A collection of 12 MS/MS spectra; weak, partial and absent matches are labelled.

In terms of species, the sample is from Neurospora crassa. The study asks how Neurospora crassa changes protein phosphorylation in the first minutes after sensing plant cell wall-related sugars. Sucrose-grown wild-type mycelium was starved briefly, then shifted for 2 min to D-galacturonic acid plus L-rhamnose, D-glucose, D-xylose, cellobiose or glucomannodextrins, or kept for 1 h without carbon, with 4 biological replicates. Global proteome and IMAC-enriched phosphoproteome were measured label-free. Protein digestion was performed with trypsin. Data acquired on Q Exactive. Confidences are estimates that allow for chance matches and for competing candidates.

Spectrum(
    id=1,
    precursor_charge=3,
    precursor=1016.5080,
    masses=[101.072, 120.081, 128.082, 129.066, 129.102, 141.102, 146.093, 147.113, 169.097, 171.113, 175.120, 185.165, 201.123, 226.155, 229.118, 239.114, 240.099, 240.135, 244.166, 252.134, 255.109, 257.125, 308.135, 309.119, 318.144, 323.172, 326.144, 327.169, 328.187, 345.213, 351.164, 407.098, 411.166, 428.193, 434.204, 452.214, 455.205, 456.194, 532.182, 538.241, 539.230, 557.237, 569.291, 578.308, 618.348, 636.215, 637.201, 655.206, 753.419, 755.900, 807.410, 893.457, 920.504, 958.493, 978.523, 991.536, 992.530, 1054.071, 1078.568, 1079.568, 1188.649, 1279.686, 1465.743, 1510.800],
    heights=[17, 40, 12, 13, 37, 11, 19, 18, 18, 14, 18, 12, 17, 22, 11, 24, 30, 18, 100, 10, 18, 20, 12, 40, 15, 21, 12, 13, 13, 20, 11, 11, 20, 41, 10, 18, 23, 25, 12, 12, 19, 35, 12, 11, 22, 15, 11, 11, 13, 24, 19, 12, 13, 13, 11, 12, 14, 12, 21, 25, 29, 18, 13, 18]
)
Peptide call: QQS(ph)FTPTAGIELAIPSRPATPADATTTPK (confidence 75%) / QQSFT(ph)PTAGIELAIPSRPATPADATTTPK (confidence 10%)
The peaks do not settle the modification site.
Fragment annotation for the first candidate: 147.113 y(1); 244.166 y(2); 345.213 y(3); 618.348 y(6); 1510.800 y(15); 755.900 y(15)++; 1054.071 y(21)++; 1188.649 y(24)++; 257.125 b(2); 129.102 y(1)-H2O; 226.155 y(2)-H2O; 328.187 y(3)-NH3; 239.114 b(2)-H2O; 240.099 b(2)-NH3; 326.144 b(3)-H3PO4; 407.098 b(3)-NH3; 655.206 b(5)-NH3; 101.072 a(1); 327.169 internal-PTAG; 569.291 internal-PTAGIE; 120.081 imm(F)

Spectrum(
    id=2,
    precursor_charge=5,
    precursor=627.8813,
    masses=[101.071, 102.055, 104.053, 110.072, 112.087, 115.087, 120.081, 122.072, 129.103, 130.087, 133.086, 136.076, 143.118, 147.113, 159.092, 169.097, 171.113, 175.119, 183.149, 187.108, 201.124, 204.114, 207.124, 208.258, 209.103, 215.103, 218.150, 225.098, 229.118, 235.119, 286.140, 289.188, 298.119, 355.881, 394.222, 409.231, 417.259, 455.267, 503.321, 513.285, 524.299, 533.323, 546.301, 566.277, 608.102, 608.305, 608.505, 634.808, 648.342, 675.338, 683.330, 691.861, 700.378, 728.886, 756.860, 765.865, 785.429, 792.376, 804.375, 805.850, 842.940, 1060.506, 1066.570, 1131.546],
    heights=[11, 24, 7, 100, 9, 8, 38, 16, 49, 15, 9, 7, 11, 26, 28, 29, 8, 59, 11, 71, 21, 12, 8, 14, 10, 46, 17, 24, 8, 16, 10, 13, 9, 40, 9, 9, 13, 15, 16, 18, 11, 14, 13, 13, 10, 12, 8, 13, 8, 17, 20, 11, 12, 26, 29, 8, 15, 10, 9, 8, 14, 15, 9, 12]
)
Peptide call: WQHS(ph)PDGM(ox)VHSPTLTPHAGAQEEENKR (confidence 45%) / WQHSPDGM(ox)VHS(ph)PTLTPHAGAQEEENKR (confidence 25%) / WQHSPDGM(ox)VHSPTLT(ph)PHAGAQEEENKR (confidence 15%)
The peaks do not settle the modification site.
Fragment annotation for the first candidate: 175.119 y(1); 417.259 y(3); 546.301 y(4); 675.338 y(5); 804.375 y(6); 1060.506 y(9); 1131.546 y(10); 566.277 y(10)++; 634.808 y(11)++; 683.330 y(12)++; 298.119 b(2)-NH3; 286.140 internal-SPT; 101.071 imm(Q); 102.055 imm(E); 104.053 imm(M); 110.072 imm(H); 112.087 imm(R-NH3); 159.092 imm(W)

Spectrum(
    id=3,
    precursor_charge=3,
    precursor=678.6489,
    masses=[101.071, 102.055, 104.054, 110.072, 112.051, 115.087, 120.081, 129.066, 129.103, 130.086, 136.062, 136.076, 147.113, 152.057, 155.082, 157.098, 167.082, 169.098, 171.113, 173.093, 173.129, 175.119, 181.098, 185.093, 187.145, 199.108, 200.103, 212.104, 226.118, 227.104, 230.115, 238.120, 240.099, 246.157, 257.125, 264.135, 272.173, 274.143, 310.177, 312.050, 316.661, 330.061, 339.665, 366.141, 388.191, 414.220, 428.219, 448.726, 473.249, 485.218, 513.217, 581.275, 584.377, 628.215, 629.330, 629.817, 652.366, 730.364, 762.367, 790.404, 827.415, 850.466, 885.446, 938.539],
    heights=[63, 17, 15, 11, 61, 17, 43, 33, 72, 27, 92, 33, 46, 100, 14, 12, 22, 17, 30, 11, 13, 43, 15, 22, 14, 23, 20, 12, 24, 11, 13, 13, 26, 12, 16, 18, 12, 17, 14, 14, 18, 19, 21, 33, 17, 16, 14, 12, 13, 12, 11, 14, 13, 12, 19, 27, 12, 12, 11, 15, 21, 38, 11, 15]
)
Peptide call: QQS(ph)GFQQAQTPTTGALYK (confidence 75%) / QQSGFQQAQT(ph)PTTGALYK (confidence 15%)
The peaks do not settle the modification site.
Fragment annotation for the first candidate: 147.113 y(1); 310.177 y(2); 652.366 y(6); 850.466 y(8); 257.125 b(2); 628.215 b(5); 129.103 y(1)-H2O; 130.086 y(1)-NH3; 240.099 b(2)-NH3; 101.071 a(1); 212.104 internal-TGA-H2O; 230.115 internal-TGA; 120.081 imm(F); 136.076 imm(Y)

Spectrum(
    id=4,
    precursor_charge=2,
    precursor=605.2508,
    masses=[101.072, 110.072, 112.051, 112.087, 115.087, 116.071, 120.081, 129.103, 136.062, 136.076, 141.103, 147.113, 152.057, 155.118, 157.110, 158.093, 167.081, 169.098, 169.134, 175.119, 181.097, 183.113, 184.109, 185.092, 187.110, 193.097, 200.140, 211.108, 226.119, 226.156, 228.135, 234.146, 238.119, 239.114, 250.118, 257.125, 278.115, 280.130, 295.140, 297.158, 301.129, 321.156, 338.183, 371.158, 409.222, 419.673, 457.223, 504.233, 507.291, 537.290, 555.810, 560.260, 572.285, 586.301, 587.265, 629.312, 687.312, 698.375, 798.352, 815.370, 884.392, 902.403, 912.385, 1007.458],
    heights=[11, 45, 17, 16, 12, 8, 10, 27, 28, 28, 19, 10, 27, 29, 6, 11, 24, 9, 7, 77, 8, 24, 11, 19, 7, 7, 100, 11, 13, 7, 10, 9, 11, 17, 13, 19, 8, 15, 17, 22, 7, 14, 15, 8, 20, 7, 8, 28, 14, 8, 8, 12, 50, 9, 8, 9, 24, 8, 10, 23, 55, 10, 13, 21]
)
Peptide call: NIS(ph)QDYAYR (confidence 99%)
PTMs: phosphorylation on S3 | Precursor mass error: +0.6 ppm | Backbone bonds with an ion: 7 of 8 | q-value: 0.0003
Fragment annotation: 175.119 y(1); 338.183 y(2); 409.222 y(3); 572.285 y(4); 687.312 y(5); 815.370 y(6); 228.135 b(2); 157.110 y(1)-H2O; 158.093 y(1)-NH3; 321.156 y(2)-NH3; 798.352 y(6)-NH3; 884.392 y(7)-H3PO4; 211.108 b(2)-NH3; 297.158 b(3)-H3PO4; 200.140 a(2); 101.072 imm(Q); 112.087 imm(R-NH3); 136.076 imm(Y)

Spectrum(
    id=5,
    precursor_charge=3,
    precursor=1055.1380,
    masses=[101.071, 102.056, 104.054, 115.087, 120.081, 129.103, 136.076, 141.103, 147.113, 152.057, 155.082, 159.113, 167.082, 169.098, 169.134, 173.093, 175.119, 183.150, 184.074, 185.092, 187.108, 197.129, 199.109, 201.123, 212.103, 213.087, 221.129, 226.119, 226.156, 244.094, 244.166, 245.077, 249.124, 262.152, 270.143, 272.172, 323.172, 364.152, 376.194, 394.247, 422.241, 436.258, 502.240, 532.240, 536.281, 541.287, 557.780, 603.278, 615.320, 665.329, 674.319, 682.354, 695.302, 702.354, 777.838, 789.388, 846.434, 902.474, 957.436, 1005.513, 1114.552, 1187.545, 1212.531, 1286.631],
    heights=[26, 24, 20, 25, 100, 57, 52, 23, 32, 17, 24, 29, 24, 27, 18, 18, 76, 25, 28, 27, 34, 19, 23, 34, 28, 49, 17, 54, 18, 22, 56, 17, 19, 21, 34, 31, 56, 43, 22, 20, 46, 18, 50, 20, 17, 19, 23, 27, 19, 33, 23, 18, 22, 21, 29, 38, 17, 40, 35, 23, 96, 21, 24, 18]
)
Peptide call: SVTFDAAPPQVNEYEMATPDLSSIGS(ph)NSR (confidence 85%)
PTMs: phosphorylation on S26 | Precursor mass error: +2.2 ppm | Backbone bonds with an ion: 6 of 28
Fragment annotation: 175.119 y(1); 262.152 y(2); 376.194 y(3); 1212.531 y(11); 187.108 b(2); 789.388 b(8); 502.240 y(5)-H3PO4; 615.320 y(6)-H3PO4; 702.354 y(7)-H3PO4; 902.474 y(9)-H3PO4; 1114.552 y(11)-H3PO4; 557.780 y(11)-H3PO4++; 1286.631 y(13)-H3PO4; 1187.545 y(22)-H3PO4++; 169.098 b(2)-H2O; 270.143 b(3)-H2O; 532.240 b(5)-H2O; 603.278 b(6)-H2O; 674.319 b(7)-H2O; 159.113 a(2); 155.082 internal-AT-H2O; 173.093 internal-AT; 185.092 internal-PD-CO; 199.109 internal-TP; 201.123 internal-VT; 213.087 internal-PD; 221.129 internal-TF-CO; 226.119 internal-PQ; 244.094 internal-NE; 249.124 internal-TF; 323.172 internal-PPQ; 364.152 internal-TFD; 422.241 internal-PPQV; 536.281 internal-PPQVN; 665.329 internal-PPQVNE; 101.071 imm(Q); 102.056 imm(E); 104.054 imm(M); 120.081 imm(F); 136.076 imm(Y)

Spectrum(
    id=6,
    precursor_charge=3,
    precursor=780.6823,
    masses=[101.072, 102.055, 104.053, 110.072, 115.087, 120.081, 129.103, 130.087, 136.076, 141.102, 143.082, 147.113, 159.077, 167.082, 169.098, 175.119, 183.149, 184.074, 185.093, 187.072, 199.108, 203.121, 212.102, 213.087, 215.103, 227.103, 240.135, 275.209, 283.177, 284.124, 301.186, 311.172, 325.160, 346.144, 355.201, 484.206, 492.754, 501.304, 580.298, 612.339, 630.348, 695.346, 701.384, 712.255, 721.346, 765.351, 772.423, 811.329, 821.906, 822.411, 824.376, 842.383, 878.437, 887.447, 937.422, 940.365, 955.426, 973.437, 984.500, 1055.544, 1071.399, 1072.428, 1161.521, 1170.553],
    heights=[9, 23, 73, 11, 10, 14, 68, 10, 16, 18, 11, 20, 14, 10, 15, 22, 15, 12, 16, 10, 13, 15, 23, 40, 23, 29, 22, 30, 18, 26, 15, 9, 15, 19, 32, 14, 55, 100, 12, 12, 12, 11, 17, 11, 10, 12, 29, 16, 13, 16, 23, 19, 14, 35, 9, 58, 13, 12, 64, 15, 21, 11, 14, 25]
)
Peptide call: KATS(ph)EDVEMVDAPDAAEPEKK (confidence 80%) / KAT(ph)SEDVEMVDAPDAAEPEKK (confidence 15%)
The peaks do not settle the modification site.
Fragment annotation for the first candidate: 147.113 y(1); 275.209 y(2); 501.304 y(4); 630.348 y(5); 701.384 y(6); 772.423 y(7); 887.447 y(8); 984.500 y(9); 492.754 y(9)++; 1055.544 y(10); 1170.553 y(11); 765.351 y(14)++; 301.186 b(3); 712.255 b(6); 811.329 b(7); 940.365 b(8); 1071.399 b(9); 129.103 y(1)-H2O; 130.087 y(1)-NH3; 612.339 y(5)-H2O; 283.177 b(3)-H2O; 842.383 b(8)-H3PO4; 973.437 b(9)-H3PO4; 115.087 internal-AA-CO; 141.102 internal-AP-CO; 143.082 internal-AA; 159.077 internal-DA-CO; 169.098 internal-AP; 185.093 internal-PD-CO; 187.072 internal-DA; 199.108 internal-EP-CO; 213.087 internal-PD; 215.103 internal-DV; 227.103 internal-EP; 284.124 internal-DAP; 346.144 internal-MVD; 355.201 internal-PEK; 484.206 internal-PDAAE; 102.055 imm(E); 104.053 imm(M)

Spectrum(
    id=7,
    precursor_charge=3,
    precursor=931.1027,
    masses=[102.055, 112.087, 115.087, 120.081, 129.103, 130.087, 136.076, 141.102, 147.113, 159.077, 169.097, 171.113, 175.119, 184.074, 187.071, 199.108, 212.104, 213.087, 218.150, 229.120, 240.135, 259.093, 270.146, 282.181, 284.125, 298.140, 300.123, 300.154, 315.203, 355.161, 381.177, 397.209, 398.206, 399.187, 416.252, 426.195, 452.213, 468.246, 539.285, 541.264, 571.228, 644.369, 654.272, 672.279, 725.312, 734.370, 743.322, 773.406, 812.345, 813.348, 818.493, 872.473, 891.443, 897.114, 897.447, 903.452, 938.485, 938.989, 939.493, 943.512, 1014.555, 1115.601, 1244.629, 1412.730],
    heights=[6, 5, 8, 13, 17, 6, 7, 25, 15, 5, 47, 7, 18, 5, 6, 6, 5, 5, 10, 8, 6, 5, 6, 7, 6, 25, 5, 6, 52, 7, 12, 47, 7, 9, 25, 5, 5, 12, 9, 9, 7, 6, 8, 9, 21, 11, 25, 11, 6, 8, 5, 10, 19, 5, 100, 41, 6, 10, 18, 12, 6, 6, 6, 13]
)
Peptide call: AAS(ph)TEETAPALDAAPAETAAVEEVTPAK (confidence 40%) / AASTEET(ph)APALDAAPAETAAVEEVTPAK (confidence 35%) / AAST(ph)EETAPALDAAPAETAAVEEVTPAK (confidence 20%)
The peaks do not settle the modification site.
Fragment annotation for the first candidate: 147.113 y(1); 218.150 y(2); 315.203 y(3); 416.252 y(4); 644.369 y(6); 773.406 y(7); 872.473 y(8); 943.512 y(9); 1014.555 y(10); 1115.601 y(11); 1244.629 y(12); 1412.730 y(14); 129.103 y(1)-H2O; 130.087 y(1)-NH3; 212.104 b(3)-H3PO4; 672.279 b(7)-H3PO4; 743.322 b(8)-H3PO4; 115.087 a(2); 240.135 internal-APA; 270.146 internal-TAP; 282.181 internal-PAL; 298.140 internal-PAE; 300.154 internal-ALD; 355.161 internal-DAAP; 397.209 internal-PALD; 399.187 internal-ETAP; 468.246 internal-PALDA; 539.285 internal-PALDAA; 541.264 internal-PAETAA; 102.055 imm(E)

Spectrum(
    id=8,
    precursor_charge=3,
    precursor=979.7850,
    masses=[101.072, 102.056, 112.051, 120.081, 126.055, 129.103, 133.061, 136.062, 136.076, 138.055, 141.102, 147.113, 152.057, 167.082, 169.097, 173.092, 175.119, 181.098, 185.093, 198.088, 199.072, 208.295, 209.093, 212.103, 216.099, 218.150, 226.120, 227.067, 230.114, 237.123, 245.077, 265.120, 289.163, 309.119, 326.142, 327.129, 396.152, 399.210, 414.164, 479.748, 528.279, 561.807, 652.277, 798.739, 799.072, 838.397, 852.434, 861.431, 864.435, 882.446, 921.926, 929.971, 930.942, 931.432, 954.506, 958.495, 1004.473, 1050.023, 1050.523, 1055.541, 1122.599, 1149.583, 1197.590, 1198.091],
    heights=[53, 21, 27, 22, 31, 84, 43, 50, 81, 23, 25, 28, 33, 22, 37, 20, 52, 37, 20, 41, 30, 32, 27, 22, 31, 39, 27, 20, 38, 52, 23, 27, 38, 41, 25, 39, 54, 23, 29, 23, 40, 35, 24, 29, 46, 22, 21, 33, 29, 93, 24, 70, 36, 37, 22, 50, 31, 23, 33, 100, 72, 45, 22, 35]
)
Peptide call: QSQSIDGVQLRT(ph)PNPT(ph)PPPGLSSSDAK (confidence 45%) / QSQS(ph)IDGVQLRT(ph)PNPTPPPGLSSSDAK (confidence 10%) / QSQS(ph)IDGVQLRTPNPT(ph)PPPGLSSSDAK (confidence 5%)
The peaks do not settle the modification site.
Fragment annotation for the first candidate: 147.113 y(1); 218.150 y(2); 861.431 y(9); 958.495 y(10); 479.748 y(10)++; 1055.541 y(11); 528.279 y(11)++; 216.099 b(2); 129.103 y(1)-H2O; 198.088 b(2)-H2O; 199.072 b(2)-NH3; 326.142 b(3)-H2O; 327.129 b(3)-NH3; 414.164 b(4)-NH3; 101.072 a(1)

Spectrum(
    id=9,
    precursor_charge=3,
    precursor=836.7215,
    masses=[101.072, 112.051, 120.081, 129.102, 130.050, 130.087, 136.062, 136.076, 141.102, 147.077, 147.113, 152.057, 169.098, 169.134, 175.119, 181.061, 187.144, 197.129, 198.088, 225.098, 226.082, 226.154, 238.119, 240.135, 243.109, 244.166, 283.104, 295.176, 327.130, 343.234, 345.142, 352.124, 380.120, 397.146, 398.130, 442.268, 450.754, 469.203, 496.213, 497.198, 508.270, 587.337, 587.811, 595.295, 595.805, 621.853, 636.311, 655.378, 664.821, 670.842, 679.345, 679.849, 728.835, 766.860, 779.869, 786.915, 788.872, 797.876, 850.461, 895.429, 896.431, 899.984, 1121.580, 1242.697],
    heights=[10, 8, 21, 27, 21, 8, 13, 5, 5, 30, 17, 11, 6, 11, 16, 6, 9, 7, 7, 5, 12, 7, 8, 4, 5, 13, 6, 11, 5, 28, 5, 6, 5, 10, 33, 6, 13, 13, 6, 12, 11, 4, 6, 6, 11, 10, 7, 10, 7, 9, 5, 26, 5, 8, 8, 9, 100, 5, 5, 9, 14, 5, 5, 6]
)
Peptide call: QNGDVVSEGALPS(ph)PVRS(ph)PSQPVK (confidence 75%) / QNGDVVS(ph)EGALPSPVRS(ph)PSQPVK (confidence 5%) / QNGDVVS(ph)EGALPS(ph)PVRSPSQPVK (confidence 5%)
The peaks do not settle the modification site.
Fragment annotation for the first candidate: 147.113 y(1); 343.234 y(3); 655.378 y(6); 243.109 b(2); 129.102 y(1)-H2O; 130.087 y(1)-NH3; 670.842 y(12)-H3PO4++; 225.098 b(2)-H2O; 226.082 b(2)-NH3; 283.104 b(3)-NH3; 397.146 b(4)-H2O; 398.130 b(4)-NH3; 496.213 b(5)-H2O; 497.198 b(5)-NH3; 101.072 a(1); 345.142 internal-SEGA

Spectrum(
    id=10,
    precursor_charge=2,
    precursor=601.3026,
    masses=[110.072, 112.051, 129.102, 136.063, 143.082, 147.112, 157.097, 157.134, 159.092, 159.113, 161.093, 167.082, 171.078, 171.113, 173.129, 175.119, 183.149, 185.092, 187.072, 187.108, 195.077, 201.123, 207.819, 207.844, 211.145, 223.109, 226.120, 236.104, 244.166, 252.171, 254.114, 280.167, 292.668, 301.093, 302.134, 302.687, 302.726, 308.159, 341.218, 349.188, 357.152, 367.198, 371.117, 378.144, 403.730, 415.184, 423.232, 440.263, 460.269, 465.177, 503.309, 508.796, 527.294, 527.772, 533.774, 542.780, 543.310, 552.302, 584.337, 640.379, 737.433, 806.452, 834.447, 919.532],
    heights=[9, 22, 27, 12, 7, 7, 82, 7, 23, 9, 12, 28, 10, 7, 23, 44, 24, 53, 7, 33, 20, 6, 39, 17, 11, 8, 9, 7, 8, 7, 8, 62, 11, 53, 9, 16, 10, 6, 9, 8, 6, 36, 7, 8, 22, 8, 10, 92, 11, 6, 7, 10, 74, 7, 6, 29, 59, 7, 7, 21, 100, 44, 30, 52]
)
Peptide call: SPIS(ph)PISPPAR (confidence 99%)
PTMs: phosphorylation on S4 | Precursor mass error: +0.2 ppm | Backbone bonds with an ion: 6 of 10 | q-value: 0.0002
Fragment annotation: 175.119 y(1); 440.263 y(4); 527.294 y(5); 640.379 y(6); 737.433 y(7); 185.092 b(2); 465.177 b(4); 423.232 y(4)-NH3; 806.452 y(8)-H3PO4; 403.730 y(8)-H3PO4++; 919.532 y(9)-H3PO4; 460.269 y(9)-H3PO4++; 508.796 y(10)-H3PO4++; 167.082 b(2)-H2O; 280.167 b(3)-H2O; 367.198 b(4)-H3PO4; 157.097 a(2); 173.129 internal-IS-CO; 183.149 internal-PI-CO; 201.123 internal-IS; 211.145 internal-PI; 378.144 internal-PIS(ph)

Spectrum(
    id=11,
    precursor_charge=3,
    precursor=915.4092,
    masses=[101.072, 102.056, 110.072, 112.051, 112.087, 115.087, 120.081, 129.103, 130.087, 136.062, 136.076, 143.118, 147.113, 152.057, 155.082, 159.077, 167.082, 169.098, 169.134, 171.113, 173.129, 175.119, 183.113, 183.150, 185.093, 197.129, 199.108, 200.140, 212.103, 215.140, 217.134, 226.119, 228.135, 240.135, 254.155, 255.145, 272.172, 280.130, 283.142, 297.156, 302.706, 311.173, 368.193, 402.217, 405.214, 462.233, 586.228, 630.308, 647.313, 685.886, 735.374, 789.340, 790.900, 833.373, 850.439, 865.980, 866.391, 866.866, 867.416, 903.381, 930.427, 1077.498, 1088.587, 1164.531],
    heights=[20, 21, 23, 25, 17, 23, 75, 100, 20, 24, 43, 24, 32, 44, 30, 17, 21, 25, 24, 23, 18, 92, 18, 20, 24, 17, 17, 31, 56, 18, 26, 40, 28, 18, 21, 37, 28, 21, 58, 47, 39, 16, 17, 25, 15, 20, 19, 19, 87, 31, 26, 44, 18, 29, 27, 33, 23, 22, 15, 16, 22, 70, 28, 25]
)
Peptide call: QPTIT(ph)AESTAAPGGAFSPFGEPSGSGSR (confidence 25%) / QPT(ph)ITAESTAAPGGAFSPFGEPSGSGSR (confidence 25%) / QPTITAES(ph)TAAPGGAFSPFGEPSGSGSR (confidence 5%)
The peaks do not settle the modification site.
Fragment annotation for the first candidate: 175.119 y(1); 647.313 y(7); 833.373 y(9); 1077.498 y(11); 1164.531 y(12); 226.119 b(2); 101.072 a(1); 212.103 internal-PGG; 240.135 internal-AAP; 283.142 internal-APGG; 297.156 internal-AAPG; 102.056 imm(E); 112.087 imm(R-NH3); 120.081 imm(F)

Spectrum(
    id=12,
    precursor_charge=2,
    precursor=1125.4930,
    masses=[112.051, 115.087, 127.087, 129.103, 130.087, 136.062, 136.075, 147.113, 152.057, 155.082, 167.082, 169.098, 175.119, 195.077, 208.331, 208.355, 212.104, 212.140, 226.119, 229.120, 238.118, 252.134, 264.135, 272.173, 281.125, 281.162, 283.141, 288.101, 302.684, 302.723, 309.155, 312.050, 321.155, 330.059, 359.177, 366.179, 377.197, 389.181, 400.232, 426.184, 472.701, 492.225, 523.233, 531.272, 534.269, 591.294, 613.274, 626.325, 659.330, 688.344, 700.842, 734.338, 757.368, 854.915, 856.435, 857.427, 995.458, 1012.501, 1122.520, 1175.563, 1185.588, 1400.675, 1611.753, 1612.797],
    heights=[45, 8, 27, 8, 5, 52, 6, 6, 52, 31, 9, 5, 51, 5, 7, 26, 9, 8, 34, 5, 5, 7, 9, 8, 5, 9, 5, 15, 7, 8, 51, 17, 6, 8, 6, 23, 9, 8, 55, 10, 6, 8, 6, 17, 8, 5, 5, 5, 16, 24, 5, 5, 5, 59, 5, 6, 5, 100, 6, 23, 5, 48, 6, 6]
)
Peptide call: S(ph)SMVGPPNPQYPQQQMPQR (confidence 60%) / SS(ph)MVGPPNPQYPQQQMPQR (confidence 35%)
The peaks do not settle the modification site.
Fragment annotation for the first candidate: 175.119 y(1); 400.232 y(3); 531.272 y(4); 659.330 y(5); 1012.501 y(8); 1175.563 y(9); 1400.675 y(11); 700.842 y(11)++; 854.915 y(14)++; 288.101 b(3)-H3PO4; 252.134 internal-GPP; 309.155 internal-PPN; 366.179 internal-GPPN; 389.181 internal-PQY; 534.269 internal-PPNPQ; 613.274 internal-PQQQM; 136.075 imm(Y)